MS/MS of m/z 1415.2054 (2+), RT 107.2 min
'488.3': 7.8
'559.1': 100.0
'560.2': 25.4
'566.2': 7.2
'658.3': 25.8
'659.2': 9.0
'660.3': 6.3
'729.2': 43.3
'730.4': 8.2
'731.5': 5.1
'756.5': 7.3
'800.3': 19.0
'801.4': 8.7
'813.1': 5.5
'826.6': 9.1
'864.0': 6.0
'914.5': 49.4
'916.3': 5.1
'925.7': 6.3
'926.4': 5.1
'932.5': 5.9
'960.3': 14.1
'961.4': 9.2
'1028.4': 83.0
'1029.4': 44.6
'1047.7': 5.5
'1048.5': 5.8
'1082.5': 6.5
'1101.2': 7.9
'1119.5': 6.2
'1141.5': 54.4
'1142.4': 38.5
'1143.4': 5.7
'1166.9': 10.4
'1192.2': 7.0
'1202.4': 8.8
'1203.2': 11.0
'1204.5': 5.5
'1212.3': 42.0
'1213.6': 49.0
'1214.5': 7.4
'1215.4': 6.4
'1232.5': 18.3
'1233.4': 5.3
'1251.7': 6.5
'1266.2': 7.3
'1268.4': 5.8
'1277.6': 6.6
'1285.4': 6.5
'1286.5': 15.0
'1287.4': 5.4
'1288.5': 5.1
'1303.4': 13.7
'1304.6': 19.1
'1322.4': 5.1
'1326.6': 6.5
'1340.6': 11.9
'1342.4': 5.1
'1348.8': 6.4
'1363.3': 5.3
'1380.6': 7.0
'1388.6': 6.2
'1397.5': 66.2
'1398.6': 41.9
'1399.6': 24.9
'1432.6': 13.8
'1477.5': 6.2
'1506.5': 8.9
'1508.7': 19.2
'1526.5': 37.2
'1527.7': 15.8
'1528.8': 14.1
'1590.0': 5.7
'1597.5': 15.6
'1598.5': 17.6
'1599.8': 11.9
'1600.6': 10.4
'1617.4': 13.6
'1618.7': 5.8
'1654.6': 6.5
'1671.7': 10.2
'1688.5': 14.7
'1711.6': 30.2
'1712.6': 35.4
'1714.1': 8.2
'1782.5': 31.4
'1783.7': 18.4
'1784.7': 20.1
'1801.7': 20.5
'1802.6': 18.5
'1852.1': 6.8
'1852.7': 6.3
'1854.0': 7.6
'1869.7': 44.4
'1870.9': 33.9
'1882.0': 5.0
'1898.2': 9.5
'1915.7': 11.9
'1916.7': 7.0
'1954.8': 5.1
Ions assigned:
559.1	y5
1028.4	y10
1397.5	y14
1141.5	y11
914.5	y9
1029.4	y10 isotope
1869.7	y19
729.2	y7
1212.3	y12
1398.6	y14 isotope
1142.4	y11 isotope
1526.5	y15
1712.6	y17 isotope
1870.9	y19 isotope
1782.5	y18
1711.6	y17
658.3	y6
560.2	y5 isotope
1801.7	b19
1508.7	y15-H2O
800.3	y8
1802.6	b19 isotope
1232.5	b13
1598.5	y16 isotope
1527.7	y15 isotope
1597.5	y16
1286.5	b14-NH3
1688.5	b18
960.3	b10
1432.6	b15
1303.4	b14
1617.4	b17
1915.7	b20
1340.6	y13
1166.9	y24++
1671.7	b18-NH3
961.4	b10 isotope
659.2	y6 isotope
1202.4	y25++
801.4	y8 isotope
730.4	y7 isotope
1101.2	b12-NH3
566.2	b6-H2O
1380.6	y14-NH3
1916.7	b20 isotope
1285.4	b14-H2O
1852.7	y19-NH3
813.1	b9
1204.5	a13
1287.4	b14-NH3 isotope
1233.4	b13 isotope
1322.4	y13-H2O
Rank 1: VNVIASGDGFSANAEGQALNNAAVAQNAR
Probability correct: 99%
Elemental formula: C117H189N39O43 | Theoretical neutral mass: 2828.3801 Da | Organism: Escherichia coli | Order not shown by the fragments: V1-I4, S6-G9, A25-R29

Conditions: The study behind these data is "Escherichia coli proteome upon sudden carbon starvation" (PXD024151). The biological material was derived from Escherichia coli. Sample details: material: cells. Cleavage enzyme: trypsin. Recorded with CID fragmentation (instrument: LTQ Orbitrap Elite). Low-resolution MS/MS; allow 0.5 m/z on fragment masses.